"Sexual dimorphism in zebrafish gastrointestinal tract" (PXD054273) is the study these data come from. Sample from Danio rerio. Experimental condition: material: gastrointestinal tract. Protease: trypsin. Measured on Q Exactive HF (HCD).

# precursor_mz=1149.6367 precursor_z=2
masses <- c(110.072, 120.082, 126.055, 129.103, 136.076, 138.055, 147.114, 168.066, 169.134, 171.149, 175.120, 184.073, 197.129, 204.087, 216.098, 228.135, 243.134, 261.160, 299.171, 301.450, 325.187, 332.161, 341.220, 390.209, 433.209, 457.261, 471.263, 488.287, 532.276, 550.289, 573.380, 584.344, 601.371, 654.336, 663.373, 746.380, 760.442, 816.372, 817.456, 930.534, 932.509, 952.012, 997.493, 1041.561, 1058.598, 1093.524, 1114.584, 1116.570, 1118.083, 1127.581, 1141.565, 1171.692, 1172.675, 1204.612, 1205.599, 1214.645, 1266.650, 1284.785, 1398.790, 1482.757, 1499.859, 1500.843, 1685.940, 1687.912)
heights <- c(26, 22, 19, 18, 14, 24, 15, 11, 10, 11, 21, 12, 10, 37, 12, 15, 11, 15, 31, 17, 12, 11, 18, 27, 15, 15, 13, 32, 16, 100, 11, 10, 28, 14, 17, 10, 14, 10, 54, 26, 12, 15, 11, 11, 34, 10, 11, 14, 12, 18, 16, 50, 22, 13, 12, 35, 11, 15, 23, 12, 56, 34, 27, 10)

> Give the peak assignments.
175.120 [y1+] | 390.209 [y4+] | 760.442 [y8+] | 817.456 [y9+] | 930.534 [y10+] | 1058.598 [y11+] | 1171.692 [y12+] | 1284.785 [y13+] | 1398.790 [y14+] | 1499.859 [y15+] | 1685.940 [y17+] | 299.171 [b3+] | 1127.581 [b10+] | 584.344 [y6-H2O+] | 1041.561 [y11-NH3+] | 997.493 [b9-NH3+] | 216.098 [internal-GGT] | 228.135 [internal-LGG] | 341.220 [internal-NII]

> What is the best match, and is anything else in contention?
1. LANWQSVTNIIQLGGTVIGSAR (confidence 0.99)